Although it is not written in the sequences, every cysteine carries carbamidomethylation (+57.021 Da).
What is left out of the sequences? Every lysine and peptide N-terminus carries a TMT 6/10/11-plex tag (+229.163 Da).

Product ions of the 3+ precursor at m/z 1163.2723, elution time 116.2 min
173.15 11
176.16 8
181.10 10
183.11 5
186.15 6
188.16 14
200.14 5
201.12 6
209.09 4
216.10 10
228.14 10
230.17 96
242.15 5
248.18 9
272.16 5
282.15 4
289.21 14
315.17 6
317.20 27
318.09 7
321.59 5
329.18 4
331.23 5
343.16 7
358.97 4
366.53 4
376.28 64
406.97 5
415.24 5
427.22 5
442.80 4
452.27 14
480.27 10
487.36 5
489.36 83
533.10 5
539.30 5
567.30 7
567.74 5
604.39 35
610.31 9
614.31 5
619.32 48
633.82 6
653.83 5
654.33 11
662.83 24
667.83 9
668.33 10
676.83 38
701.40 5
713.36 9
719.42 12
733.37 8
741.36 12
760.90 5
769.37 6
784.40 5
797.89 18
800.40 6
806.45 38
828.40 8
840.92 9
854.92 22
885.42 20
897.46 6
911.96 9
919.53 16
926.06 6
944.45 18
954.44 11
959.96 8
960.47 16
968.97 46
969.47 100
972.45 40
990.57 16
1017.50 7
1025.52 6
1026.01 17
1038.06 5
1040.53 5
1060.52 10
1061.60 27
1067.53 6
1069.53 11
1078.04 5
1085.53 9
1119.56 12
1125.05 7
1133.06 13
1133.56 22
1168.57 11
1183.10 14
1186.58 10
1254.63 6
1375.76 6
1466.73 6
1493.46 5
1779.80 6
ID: SYSSSSGSLM(ox)PSLENLDLSQVAAISNDLK
Posterior probability: 90%
Precursor error: +4.2 ppm | Share of listed intensity explained: 39% | Bond coverage: 12 of 28 | Protein match: Neurofilament light polypeptide (Nefl, P08551) | Taxon: Mus musculus | Neutral mass: 3486.795 Da
Fragment ions: 376.28 -> y_1 +K; 489.36 -> y_2 +L; 604.39 -> y_3 +D; 317.20 -> b_1 +S; 480.27 -> b_2 +Y; 567.30 -> b_3 +S; 654.33 -> b_4 +S; 741.36 -> b_5 +S; 828.40 -> b_6 +S; 885.42 -> b_7 +G; 972.45 -> b_8 +S; 1085.53 -> b_9 +L; 701.40 -> y_4-NH3; 954.44 -> b_8-H2O; 1067.53 -> b_9-H2O; 1168.57 -> b_10-CH4SO; 289.21 -> a_1; 452.27 -> a_2; 539.30 -> a_3; 713.36 -> a_5; 800.40 -> a_6; 944.45 -> a_8; 242.15 -> internal VAA; 272.16 -> internal AIS; 315.17 -> internal SQV; 329.18 -> internal LSQ; 343.16 -> internal NLD; 427.22 -> internal PSLE; 230.17 -> intact tag

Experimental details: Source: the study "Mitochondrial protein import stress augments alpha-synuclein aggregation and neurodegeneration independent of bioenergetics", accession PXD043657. Taxonomy: Mus musculus. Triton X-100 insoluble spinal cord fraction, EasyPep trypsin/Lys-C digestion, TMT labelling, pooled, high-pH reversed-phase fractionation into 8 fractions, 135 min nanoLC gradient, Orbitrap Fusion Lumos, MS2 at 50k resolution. Sample conditions: material: spinal cord, Triton X-100 insoluble fraction; extract: 0.5% Triton X-100 insoluble fraction. enzyme=trypsin. The instrument used was Orbitrap Fusion Lumos.